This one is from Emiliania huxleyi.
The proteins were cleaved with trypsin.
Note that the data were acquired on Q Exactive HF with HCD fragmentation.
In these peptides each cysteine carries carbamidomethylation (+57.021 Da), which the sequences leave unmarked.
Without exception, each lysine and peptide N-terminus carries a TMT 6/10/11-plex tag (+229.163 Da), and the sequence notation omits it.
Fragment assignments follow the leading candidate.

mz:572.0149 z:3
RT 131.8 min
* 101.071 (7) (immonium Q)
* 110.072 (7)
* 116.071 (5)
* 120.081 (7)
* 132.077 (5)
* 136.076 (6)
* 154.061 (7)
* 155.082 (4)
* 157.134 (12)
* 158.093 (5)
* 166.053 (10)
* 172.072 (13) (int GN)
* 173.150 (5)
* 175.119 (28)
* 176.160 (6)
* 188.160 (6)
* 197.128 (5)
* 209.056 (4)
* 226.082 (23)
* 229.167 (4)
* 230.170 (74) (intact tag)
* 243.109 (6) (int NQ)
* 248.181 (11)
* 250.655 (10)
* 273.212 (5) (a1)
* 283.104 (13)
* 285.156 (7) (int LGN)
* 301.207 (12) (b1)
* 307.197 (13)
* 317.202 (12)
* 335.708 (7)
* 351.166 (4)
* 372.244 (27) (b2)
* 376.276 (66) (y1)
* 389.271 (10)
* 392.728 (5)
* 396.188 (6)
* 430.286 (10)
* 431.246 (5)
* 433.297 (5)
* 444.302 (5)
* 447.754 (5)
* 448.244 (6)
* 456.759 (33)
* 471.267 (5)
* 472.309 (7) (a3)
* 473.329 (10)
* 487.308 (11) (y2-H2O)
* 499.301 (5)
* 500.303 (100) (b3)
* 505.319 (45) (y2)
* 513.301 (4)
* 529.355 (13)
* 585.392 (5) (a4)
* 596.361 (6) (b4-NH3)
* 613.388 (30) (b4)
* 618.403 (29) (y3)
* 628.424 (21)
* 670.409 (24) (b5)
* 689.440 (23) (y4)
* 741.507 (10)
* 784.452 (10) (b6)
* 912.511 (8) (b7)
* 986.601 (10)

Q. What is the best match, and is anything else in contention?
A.
* AAQLGNQLAIEK, almost certain, 99%

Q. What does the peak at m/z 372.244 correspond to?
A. m/z: 372.244 | Ion: b2 | Description: the first 2 residues (AA), charge 1+

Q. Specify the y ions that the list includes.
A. y1, y2, y3 and y4.

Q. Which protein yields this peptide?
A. Uncharacterized protein (EMIHUDRAFT_61612, R1EB57), residues 23 to 34.

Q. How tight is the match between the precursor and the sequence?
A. The m/z should be 572.0136 in theory, so the error is +2.2 ppm.